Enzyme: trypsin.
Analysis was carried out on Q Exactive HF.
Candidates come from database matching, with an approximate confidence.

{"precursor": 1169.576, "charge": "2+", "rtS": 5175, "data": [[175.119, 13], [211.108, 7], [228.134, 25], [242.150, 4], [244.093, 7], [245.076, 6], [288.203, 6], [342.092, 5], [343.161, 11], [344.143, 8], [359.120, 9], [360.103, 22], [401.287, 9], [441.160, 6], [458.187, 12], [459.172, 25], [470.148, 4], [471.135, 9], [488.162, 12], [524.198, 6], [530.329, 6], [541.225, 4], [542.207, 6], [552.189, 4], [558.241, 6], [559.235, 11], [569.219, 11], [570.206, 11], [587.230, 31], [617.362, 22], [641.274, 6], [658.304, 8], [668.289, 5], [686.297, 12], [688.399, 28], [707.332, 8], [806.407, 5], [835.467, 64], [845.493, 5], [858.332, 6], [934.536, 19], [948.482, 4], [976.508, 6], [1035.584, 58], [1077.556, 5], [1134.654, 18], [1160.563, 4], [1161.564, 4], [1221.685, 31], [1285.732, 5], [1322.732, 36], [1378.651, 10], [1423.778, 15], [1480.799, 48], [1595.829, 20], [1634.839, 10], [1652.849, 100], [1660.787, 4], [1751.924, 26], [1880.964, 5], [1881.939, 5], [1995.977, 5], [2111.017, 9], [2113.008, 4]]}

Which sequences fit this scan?
VQDDEVGDGTTSVTVFASELLR (confidence 0.99)

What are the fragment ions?
y1 at 175.12 | b2-NH3 at 211.11 | b2 at 228.13 | internal QD at 244.09 | internal DE at 245.08 | y2 at 288.20 | internal DDE-H2O at 342.09 | b3 at 343.16 | internal DEV at 344.14 | internal QDD at 359.12 | internal DDE at 360.10 | y3 at 401.29 | b4-NH3 at 441.16 | b4 at 458.19 | internal DDEV at 459.17 | internal QDDE at 488.16 | y4 at 530.33 | a5 at 559.24 | b5-H2O at 569.22 | b5-NH3 at 570.21 | b5 at 587.23 | y5 at 617.36 | a6 at 658.30 | b6-H2O at 668.29 | b6 at 686.30 | y6 at 688.40 | y7 at 835.47 | y8 at 934.54 | y9 at 1035.58 | y10 at 1134.65 | precursor-H2O²⁺ at 1160.56 | y11 at 1221.69 | y12 at 1322.73 | y13 at 1423.78 | y14 at 1480.80 | y15 at 1595.83 | y16-H2O at 1634.84 | y16 at 1652.85 | y17 at 1751.92 | y18 at 1880.96 | y19 at 1995.98 | y20 at 2111.02

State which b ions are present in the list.
b2, b3, b4, b5 and b6.